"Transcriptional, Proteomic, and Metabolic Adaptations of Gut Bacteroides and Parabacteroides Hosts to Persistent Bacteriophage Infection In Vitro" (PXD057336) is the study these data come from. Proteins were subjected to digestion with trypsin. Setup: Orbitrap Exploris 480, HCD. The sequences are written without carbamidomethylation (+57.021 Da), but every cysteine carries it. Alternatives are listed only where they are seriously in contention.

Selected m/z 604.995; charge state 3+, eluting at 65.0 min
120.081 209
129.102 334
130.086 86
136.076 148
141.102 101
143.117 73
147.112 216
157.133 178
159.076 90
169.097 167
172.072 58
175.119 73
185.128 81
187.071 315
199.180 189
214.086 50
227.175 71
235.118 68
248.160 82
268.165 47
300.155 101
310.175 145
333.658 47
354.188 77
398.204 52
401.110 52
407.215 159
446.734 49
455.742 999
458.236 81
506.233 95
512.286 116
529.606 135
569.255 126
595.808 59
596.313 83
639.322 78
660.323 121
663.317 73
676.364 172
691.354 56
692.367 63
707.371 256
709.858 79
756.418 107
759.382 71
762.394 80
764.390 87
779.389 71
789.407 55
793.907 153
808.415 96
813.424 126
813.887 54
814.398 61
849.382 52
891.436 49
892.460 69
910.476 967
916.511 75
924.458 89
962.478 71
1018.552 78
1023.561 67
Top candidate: LLPAVGDEPLTPGKDYK
Assignment confidence: very high
Mods: none; Chemical formula: C83H133N19O26; Calculated monoisotopic mass: 1811.9669 Da; Cleavages seen: 8 of 16; Neutral mass: 1811.963 Da; Order not fixed by the main ion series: P3-A4, G6-E8, P9-L10, P12-D15
Assigned peaks: 129.102 -> y1-H2O; 130.086 -> y1-NH3; 136.076 -> imm Y; 147.112 -> y1; 199.180 -> a2; 227.175 -> b2; 268.165 -> int(PAV); 310.175 -> y2; 354.188 -> y6²⁺; 398.204 -> int(PGKD); 529.606 -> y15³⁺; 569.255 -> int(PAVGDE); 660.323 -> y12²⁺; 707.371 -> y6; 709.858 -> y13²⁺; 793.907 -> y15²⁺; 808.415 -> y7; 1018.552 -> y9
Likely also present: DALPHWELTK [z=2] - 187.071 -> b2; 248.160 -> y2; 300.155 -> b3; 676.364 -> y5; 813.424 -> y6; 849.382 -> b7; 910.476 -> y7; 1023.561 -> y8